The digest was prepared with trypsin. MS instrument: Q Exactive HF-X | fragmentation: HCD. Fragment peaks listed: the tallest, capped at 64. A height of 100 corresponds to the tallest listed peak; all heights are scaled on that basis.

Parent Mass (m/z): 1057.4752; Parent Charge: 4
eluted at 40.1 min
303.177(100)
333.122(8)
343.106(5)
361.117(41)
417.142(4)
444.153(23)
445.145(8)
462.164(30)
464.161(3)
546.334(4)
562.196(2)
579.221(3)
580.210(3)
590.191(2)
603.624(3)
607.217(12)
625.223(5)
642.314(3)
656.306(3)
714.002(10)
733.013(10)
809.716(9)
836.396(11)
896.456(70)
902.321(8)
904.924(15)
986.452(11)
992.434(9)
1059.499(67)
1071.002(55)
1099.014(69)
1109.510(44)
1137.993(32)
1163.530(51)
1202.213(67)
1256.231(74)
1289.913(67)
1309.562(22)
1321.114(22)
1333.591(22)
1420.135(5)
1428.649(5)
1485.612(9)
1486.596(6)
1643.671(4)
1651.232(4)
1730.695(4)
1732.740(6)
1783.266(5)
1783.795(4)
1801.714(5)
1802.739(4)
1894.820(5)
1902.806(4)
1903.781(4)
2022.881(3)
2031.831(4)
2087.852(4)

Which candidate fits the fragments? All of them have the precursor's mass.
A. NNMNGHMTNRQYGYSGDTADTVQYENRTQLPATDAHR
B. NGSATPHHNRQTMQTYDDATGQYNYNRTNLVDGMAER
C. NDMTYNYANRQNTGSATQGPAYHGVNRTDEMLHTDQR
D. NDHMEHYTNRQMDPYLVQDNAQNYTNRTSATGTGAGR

Option C. b and y ions with a match: 2 for A, 0 for B, 21 for C and 3 for D.

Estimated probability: 0.99
Peak assignments:
y2	303.177
y5	656.306
y14^2+	836.396
y15^2+	904.924
y15^3+	603.624
y16^2+	986.452
y18^3+	714.002
y19^2+	1099.014
y19^3+	733.013
y24^2+	1321.114
y26^2+	1428.649
y31^3+	1163.530
b3	361.117
b4	462.164
b5	625.223
b7	902.321
b12	1485.612
b14	1643.671
b15	1730.695
b17	1902.806
b19	2087.852
y26-17^2+	1420.135
b3-18	343.106
b4-18	444.153
b4-17	445.145
b5-18	607.217
a3	333.122